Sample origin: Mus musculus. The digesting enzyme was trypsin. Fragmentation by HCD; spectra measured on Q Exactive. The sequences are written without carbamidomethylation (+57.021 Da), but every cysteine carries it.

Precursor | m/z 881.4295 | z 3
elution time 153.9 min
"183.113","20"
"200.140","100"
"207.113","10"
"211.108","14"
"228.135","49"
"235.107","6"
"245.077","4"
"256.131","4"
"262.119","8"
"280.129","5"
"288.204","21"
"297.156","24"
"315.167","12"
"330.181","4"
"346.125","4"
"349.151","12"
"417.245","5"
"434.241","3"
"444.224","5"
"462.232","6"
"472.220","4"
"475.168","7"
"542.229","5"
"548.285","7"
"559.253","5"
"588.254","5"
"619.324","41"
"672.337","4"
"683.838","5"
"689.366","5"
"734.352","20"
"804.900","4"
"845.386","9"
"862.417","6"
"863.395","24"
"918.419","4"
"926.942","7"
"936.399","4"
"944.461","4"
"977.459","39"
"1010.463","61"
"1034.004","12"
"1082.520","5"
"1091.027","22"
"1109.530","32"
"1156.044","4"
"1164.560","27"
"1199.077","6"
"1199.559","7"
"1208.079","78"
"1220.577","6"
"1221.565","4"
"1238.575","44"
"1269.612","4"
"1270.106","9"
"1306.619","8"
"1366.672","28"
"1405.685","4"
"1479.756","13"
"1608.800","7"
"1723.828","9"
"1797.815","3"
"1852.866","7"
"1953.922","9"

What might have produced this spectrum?
- NLSFNITEDELKEVFEDAMEIR, 0.99

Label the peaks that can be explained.
a2: 200.14
internal SF-28: 207.11
b2-17: 211.11
b2: 228.14
internal SF: 235.11
internal ED: 245.08
internal FN: 262.12
y2: 288.20
b3-18: 297.16
b3: 315.17
internal TED: 346.13
internal SFN: 349.15
y3: 417.25
a4: 434.24
b4-18: 444.22
b4: 462.23
internal TEDE: 475.17
y4: 548.29
b5-17: 559.25
y5: 619.32
b6-17: 672.34
y11(2+): 683.84
b6: 689.37
y6: 734.35
y13(2+): 804.90
y7-18: 845.39
y14(2+): 862.42
y7: 863.40
y15-17(2+): 918.42
y15(2+): 926.94
y16(2+): 977.46
y8: 1010.46
y17(2+): 1034.00
y18-17(2+): 1082.52
y18(2+): 1091.03
y9: 1109.53
y19-17(2+): 1156.04
y19(2+): 1164.56
y20-18(2+): 1199.08
y20-17(2+): 1199.56
y20(2+): 1208.08
y10: 1238.58
y11: 1366.67
y12: 1479.76
y13: 1608.80
y14: 1723.83
y15: 1852.87
y16: 1953.92

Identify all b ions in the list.
b2, b3, b4 and b6.

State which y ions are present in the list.
y2, y3, y4, y5, y6, y7, y8, y9, y10, y11, y12, y13, y14, y15, y16, y17, y18, y19 and y20.

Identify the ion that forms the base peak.
The signal at m/z 200.140 corresponds to a2, namely the first 2 residues (NL), charge 1+, minus CO.